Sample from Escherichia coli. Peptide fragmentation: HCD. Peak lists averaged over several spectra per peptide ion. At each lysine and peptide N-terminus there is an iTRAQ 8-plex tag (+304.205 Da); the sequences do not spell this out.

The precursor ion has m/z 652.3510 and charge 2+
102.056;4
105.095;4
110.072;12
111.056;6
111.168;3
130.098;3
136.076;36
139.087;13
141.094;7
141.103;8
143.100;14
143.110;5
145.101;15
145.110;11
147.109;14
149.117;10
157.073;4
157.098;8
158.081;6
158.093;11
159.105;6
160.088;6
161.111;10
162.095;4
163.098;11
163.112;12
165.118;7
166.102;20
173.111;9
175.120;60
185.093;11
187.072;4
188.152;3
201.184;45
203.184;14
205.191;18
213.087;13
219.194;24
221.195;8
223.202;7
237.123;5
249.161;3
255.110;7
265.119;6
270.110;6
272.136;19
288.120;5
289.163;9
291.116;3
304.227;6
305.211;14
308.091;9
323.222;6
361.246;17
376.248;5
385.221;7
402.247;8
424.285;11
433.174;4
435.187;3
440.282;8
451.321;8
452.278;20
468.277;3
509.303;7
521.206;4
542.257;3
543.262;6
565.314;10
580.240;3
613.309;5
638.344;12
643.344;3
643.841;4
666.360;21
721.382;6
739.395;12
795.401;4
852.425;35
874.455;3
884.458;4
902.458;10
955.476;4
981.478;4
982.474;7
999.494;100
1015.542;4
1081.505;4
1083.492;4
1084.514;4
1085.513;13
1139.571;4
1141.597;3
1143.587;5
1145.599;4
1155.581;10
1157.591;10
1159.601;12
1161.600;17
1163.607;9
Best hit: FGETYINR - firm
Molecular formula: C52[13C]7H90N15[15N]O17
Monoisotopic mass: 1302.6875 Da
Matched intensity: 33%
Bonds covered: 7 of 7
Protein's organism: Escherichia coli
Annotated peaks:
102.056	imm. E
136.076	imm. Y
158.093	y1-NH3
175.120	y1
270.110	GET-H2O internal
272.136	y2-NH3
288.120	GET internal
289.163	y2
305.211	cleaved tag
385.221	y3-NH3
402.247	y3
424.285	a1
452.278	b1
509.303	b2
565.314	y4
638.344	b3
643.344	p-H2O^2
643.841	p-NH3^2
666.360	y5
721.382	b4-H2O
739.395	b4
795.401	y6
852.425	y7
874.455	a5
902.458	b5
1015.542	b6